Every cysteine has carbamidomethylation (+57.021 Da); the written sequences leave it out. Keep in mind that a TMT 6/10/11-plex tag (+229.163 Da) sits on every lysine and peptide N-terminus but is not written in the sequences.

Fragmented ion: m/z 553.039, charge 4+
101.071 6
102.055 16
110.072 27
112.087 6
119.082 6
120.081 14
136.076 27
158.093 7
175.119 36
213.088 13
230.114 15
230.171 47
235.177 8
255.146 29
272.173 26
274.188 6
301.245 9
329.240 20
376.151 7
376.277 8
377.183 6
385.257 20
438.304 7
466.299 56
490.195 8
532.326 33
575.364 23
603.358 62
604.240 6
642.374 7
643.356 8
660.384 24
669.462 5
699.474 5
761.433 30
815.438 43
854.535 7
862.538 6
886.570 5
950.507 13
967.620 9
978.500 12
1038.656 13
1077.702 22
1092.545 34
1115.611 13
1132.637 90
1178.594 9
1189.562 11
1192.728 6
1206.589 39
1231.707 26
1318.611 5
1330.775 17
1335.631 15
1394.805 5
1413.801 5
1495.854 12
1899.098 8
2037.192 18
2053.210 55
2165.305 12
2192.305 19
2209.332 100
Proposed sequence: VHHPDYNNELTQFLPR [99%]
PTMs: only the fixed ones
Elemental formula: C97[13C]4H150N27[15N]O28
Share of listed intensity explained: 61%
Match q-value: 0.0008
From protein: PDZ domain-containing protein 11 (PDZD11, Q5EBL8)
Location: 31-46
Neutral mass: 2208.127 Da
Residues whose order the peaks leave open: P4-D5
Fragment assignments: 101.071 = Imm-Q, 102.055 = Imm-E, 110.072 = Imm-H, 112.087 = Imm-R-NH3, 120.081 = Imm-F, 136.076 = Imm-Y, 158.093 = y1-NH3, 175.119 = y1, 213.088 = internal PD, 230.114 = internal TQ, 230.171 = tag ion, 255.146 = y2-NH3, 272.173 = y2, 301.245 = a1, 329.240 = b1, 376.151 = internal PDY, 377.183 = internal TQF, 385.257 = y3, 438.304 = a2, 466.299 = b2, 490.195 = internal PDYN, 532.326 = y4, 575.364 = a3, 603.358 = b3, 604.240 = internal PDYNN, 643.356 = y5-NH3, 660.384 = y5, 761.433 = y6, 815.438 = b5, 950.507 = a6, 978.500 = b6, 1092.545 = b7, 1178.594 = a8, 1189.562 = b8-NH3, 1206.589 = b8, 1318.611 = b9-NH3, 1335.631 = b9

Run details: Biological source: Homo sapiens. The sample: strain: iPSC line with NKX2-1 GFP and SFTPC tdTomato reporters; material: iPSC-derived alveolar epithelial type 2 cells; genotype: doxycycline-inducible KRAS G12D in AAVS1; extract: whole proteome; tmt mix: doxycycline vs vehicle. Protease: trypsin. Mass spectrometer used: Q Exactive HF-X. Note that fragments of known charge are reported as if singly charged.